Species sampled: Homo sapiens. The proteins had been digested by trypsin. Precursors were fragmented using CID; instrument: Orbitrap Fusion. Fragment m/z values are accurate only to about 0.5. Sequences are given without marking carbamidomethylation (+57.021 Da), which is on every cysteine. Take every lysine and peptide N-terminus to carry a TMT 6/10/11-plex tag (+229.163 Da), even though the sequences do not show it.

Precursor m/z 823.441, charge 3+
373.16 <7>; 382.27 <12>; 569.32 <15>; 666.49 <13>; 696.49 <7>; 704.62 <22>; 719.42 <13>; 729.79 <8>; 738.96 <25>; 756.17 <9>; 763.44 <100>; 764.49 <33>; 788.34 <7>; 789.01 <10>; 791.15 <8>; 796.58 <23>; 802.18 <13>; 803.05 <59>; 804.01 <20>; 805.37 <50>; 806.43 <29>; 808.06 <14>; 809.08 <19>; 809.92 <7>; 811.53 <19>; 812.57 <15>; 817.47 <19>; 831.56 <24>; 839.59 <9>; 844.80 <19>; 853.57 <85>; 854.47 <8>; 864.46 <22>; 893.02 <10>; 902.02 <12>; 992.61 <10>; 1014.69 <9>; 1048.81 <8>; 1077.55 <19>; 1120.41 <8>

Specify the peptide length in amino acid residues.
Its length is 21 residues.

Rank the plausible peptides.
  RFSVSPSSPSSQQTPPPVTPR - 99%

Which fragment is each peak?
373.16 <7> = y3; 382.27 <12> = y7^2; 569.32 <15> = y5; 666.49 <13> = y6 or b11-NH3^2; 696.49 <7> = y13^2; 704.62 <22> = ?; 719.42 <13> = b4; 729.79 <8> = ?; 738.96 <25> = b12^2; 756.17 <9> = ?; 763.44 <100> = y7; 764.49 <33> = y7+i; 788.34 <7> = b5-H2O; 789.01 <10> = ?; 791.15 <8> = ?; 796.58 <23> = ?; 802.18 <13> = ?; 803.05 <59> = b13^2; 804.01 <20> = ?; 805.37 <50> = ?; 806.43 <29> = ?; 808.06 <14> = ?; 809.08 <19> = ?; 809.92 <7> = ?; 811.53 <19> = ?; 812.57 <15> = ?; 817.47 <19> = prec-H2O^3; 831.56 <24> = ?; 839.59 <9> = ?; 844.80 <19> = ?; 853.57 <85> = b14^2; 854.47 <8> = ?; 864.46 <22> = y8; 893.02 <10> = b15-H2O^2; 902.02 <12> = b15^2; 992.61 <10> = y9; 1014.69 <9> = ?; 1048.81 <8> = b18^2; 1077.55 <19> = b8; 1120.41 <8> = y10